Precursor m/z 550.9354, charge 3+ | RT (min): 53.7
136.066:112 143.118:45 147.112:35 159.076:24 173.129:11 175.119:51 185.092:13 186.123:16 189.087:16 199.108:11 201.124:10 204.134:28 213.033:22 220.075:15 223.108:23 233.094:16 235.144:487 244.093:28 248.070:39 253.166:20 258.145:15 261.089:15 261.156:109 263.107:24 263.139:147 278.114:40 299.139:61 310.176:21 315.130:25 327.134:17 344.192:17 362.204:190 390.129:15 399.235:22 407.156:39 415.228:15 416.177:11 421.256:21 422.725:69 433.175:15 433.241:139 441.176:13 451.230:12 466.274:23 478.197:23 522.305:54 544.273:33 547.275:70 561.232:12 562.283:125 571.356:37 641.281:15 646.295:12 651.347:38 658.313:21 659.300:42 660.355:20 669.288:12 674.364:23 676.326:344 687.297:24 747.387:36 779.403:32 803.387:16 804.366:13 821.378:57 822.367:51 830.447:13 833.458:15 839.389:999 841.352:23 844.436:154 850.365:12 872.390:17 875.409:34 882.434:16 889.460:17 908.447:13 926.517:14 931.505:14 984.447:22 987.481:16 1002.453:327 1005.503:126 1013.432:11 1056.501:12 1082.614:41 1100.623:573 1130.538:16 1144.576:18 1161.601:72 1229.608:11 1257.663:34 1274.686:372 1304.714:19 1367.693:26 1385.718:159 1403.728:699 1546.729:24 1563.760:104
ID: SC[+57.0215]ELRPEQETFVR 99%
Theoretical neutral mass: 1649.7832 Da; Precursor mass error: +0.7 ppm; Protein: DUF19 domain-containing protein (g.24844, A0A1B6EIW6); Measured neutral mass: 1649.784 Da; Order not shown by the fragments: F11-V12
Interpreted peaks: 175.119 y1, 220.075 a2, 248.070 b2, 399.235 int(ELR), 421.256 y3, 522.305 y4, 646.295 b5, 651.347 y5, 779.403 y6, 872.390 b7, 908.447 y7, 987.481 y8-H2O, 1005.503 y8, 1144.576 y9-NH3, 1161.601 y9, 1257.663 y10-NH3, 1274.686 y10, 1385.718 y11-H2O, 1403.728 y11, 1546.729 y12-NH3, 1563.760 y12

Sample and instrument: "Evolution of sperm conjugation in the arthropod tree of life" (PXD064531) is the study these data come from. Experimental condition: organism: Cuerna striata; material: spermatostyles (pooled from several males); extract: SDS-PAGE gel slice, in-gel tryptic digest; fraction: gel slice 4. The enzyme used for digestion was trypsin. Instrument | Orbitrap Fusion Lumos.